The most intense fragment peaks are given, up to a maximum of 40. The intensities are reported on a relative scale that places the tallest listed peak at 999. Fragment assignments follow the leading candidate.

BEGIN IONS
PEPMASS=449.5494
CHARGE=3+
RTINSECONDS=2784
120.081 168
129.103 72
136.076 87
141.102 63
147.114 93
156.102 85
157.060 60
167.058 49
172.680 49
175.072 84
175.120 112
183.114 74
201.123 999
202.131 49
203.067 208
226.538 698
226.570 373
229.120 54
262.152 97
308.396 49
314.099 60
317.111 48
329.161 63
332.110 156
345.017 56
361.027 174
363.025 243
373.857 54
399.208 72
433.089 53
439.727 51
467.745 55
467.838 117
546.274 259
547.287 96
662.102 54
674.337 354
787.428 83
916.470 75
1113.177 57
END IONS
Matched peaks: a2 201.12, y5 674.34, y4 546.27, internal-SD 203.07, immonium F 120.08, internal-SDE 332.11, y1 175.12, y2 262.15, internal-SD-CO 175.07, y6 787.43, y7 916.47, y3 399.21, y5-NH3++ 329.16, internal-SDE-H2O 314.10, b2 229.12
Candidates:
1. DISDEIQFHSR (prob. 0.99)
PTMs: none | Elemental formula: C57H87N17O21 | Calculated mass: 1345.6262 Da | Explained intensity: 50% | Bond coverage: 8 of 10 | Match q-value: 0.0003 | Precursor neutral mass: 1345.626 Da | Residues whose order the peaks leave open: D1-I2, S3-D4

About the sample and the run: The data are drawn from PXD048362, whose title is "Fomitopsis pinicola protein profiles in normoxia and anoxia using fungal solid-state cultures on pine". Sample from Fomitopsis pinicola. Peptides were generated by digestion with trypsin. Acquired on Orbitrap Exploris 480.